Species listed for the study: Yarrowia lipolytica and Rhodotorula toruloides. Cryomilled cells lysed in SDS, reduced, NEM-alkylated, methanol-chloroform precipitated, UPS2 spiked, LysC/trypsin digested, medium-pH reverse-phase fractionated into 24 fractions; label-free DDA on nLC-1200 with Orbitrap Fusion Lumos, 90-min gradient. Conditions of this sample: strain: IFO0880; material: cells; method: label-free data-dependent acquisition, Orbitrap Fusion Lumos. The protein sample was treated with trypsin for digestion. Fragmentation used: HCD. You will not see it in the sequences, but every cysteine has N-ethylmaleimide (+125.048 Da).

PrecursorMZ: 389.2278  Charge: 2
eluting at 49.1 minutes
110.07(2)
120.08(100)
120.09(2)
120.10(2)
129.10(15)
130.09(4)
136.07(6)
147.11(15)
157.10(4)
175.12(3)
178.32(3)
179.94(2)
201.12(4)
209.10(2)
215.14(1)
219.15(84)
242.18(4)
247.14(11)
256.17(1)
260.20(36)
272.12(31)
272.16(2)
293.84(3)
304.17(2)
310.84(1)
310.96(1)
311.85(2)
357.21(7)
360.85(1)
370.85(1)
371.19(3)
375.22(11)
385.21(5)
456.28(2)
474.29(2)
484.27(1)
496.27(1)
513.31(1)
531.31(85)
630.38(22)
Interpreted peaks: [(147.11, "y1"), (260.20, "y2"), (375.22, "y3"), (474.29, "y4"), (531.31, "y5"), (630.38, "y6"), (247.14, "b2"), (304.17, "b3"), (129.10, "y1-H2O"), (130.09, "y1-NH3"), (242.18, "y2-H2O"), (357.21, "y3-H2O"), (456.28, "y4-H2O"), (513.31, "y5-H2O"), (219.15, "a2"), (157.10, "internal VG"), (256.17, "internal VGV"), (272.12, "internal GVD"), (371.19, "internal VGVD"), (385.21, "internal GVDL"), (120.08, "immonium F")]
Plausible peptides:
#1 FVGVDLK - firm
Precursor mass error: -2.8 ppm
Matched intensity: 92%
Backbone bonds with an ion: 6 of 6
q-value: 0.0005